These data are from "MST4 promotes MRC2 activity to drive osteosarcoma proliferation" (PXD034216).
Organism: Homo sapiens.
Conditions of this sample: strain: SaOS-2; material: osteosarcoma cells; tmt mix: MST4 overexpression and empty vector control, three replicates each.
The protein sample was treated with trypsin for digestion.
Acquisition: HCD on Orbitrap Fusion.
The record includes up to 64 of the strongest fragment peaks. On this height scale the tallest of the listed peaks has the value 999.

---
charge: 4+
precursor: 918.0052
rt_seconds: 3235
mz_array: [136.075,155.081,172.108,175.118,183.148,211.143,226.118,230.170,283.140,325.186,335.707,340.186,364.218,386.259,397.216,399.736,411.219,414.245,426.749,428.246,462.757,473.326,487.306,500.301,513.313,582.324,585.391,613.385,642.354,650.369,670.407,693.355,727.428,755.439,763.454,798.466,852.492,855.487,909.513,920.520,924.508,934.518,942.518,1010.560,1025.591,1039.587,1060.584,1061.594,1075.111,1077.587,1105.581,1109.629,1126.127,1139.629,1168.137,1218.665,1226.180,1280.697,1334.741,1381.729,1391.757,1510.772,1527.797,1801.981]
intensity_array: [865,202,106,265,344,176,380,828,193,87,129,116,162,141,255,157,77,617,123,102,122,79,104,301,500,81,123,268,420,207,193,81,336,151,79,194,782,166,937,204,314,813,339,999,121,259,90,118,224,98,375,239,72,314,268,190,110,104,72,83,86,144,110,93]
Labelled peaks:
175.12: y(1)
414.25: y(4)
513.31: y(5)
642.35: y(6)
755.44: y(7)
852.49: y(8)
426.75: y(8)++
909.51: y(9)
1010.56: y(10)
1109.63: y(11)
1334.74: y(13)
1391.76: y(14)
1801.98: y(18)
1226.18: y(21)++
386.26: b(2)
500.30: b(3)
613.39: b(4)
670.41: b(5)
727.43: b(6)
798.47: b(7)
855.49: b(8)
942.52: b(9)
1105.58: b(10)
1218.67: b(11)
1381.73: b(12)
1510.77: b(13)
934.52: b(14)++
1039.59: b(16)++
1075.11: b(17)++
1139.63: b(18)++
1168.14: b(19)++
1280.70: b(21)++
397.22: y(4)-NH3
924.51: b(9)-H2O
585.39: a(4)
1077.59: a(10)
155.08: int GP
183.15: int PL-CO
211.14: int PL
226.12: int PQ
283.14: int GPQ
325.19: int PQV
340.19: int PIE
487.31: int EK[TMT6plex]
650.37: int YEK[TMT6plex]
763.45: int IYEK[TMT6plex]
136.08: imm Y
230.17: cleaved tag
Candidate sequences:
- [TMT6plex]-GVNIGGAGSYIYEK[TMT6plex]PLAEGPQVTGPIEVPAAR - firm, 99%
PTMs: a TMT 6/10/11-plex tag on the N-terminus and a TMT 6/10/11-plex tag on K14
Elemental formula: C160[13C]8H268N40[15N]2O49
Theoretical neutral mass: 3667.9979 Da
Mass error: -1.7 ppm
Explained intensity: 89%
Bond coverage: 26 of 31
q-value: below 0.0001
Protein match: Cysteine-rich protein 2 (CRIP2, P52943)
Location: 66-97
Precursor neutral mass: 3667.992 Da
Residues whose order the peaks leave open: G1-V2, P15-L16, P20-Q21, P29-A31